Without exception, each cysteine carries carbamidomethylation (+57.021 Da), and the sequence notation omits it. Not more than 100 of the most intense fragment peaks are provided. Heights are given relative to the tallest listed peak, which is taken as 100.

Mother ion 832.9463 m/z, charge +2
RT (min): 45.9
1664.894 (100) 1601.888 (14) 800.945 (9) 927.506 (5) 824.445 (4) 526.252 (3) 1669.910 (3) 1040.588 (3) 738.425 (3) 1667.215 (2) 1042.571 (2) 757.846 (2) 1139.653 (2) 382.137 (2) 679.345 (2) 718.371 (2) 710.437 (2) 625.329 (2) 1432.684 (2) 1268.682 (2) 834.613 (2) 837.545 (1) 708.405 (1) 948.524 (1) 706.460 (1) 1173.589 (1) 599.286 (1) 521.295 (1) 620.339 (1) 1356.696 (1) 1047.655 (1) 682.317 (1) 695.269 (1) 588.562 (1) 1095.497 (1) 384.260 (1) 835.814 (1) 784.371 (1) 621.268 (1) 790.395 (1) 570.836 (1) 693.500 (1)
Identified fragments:
| m/z | ion |
|---|---|
| 526.252 | y4 |
| 625.329 | y5 +V |
| 948.524 | y8 +PLL |
| 927.506 | b8 |
| 1040.588 | b9 +L |
| 1139.653 | b10 +V |
| 1268.682 | b11 +E |
| 824.445 | precursor-NH3^2 |
| 1664.894 | precursor |
Top candidate: VRVM[+15.9949]TNPLLVESYK
Match probability: 90%
Mass error: -11.2 ppm | Bond coverage: 5 of 13 | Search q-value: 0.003 | Observed mass: 1663.878 Da | Residues the ladder does not order: V1-N6, P7-L8, S12-K14

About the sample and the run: Protein cleavage by trypsin. Instrument for these spectra: timsTOF Pro.